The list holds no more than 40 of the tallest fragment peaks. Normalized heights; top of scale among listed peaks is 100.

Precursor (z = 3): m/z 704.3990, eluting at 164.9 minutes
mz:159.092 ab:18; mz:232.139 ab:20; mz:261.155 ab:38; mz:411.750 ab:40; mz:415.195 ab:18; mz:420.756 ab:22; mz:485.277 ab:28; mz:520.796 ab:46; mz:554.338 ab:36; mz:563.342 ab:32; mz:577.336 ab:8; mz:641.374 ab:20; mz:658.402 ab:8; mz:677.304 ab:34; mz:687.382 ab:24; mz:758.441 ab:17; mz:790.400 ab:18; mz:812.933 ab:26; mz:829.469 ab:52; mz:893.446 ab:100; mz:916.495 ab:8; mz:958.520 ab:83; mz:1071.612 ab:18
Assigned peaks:
958.520: y9
829.469: y8
520.796: b10++
411.750: b8-H2O++
261.155: y2
554.338: b5
485.277: b9++
812.933: b16++
420.756: b8++
641.374: b6
1071.612: y10
758.441: y7
577.336: b11++
Top hit: RVLGQSKAEAIEAAEALLNK
Certainty: 99%
Close rivals: n/a
Intensity explained: 61% | Organism: Pseudomonas putida | Order not fixed by the main ion series: R1-Q5, K7-A8, A14-A16, N19-K20

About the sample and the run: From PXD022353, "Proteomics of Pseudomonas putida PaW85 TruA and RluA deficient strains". Sample: Pseudomonas putida KT2440. Experimental condition: strain: PaW85 (KT2440 isogenic); material: whole cells; genotype: wild type; medium: M9 glucose + casamino acids; time: mid-log phase. Proteins were cut into peptides with trypsin. Instrument of acquisition: LTQ Orbitrap XL.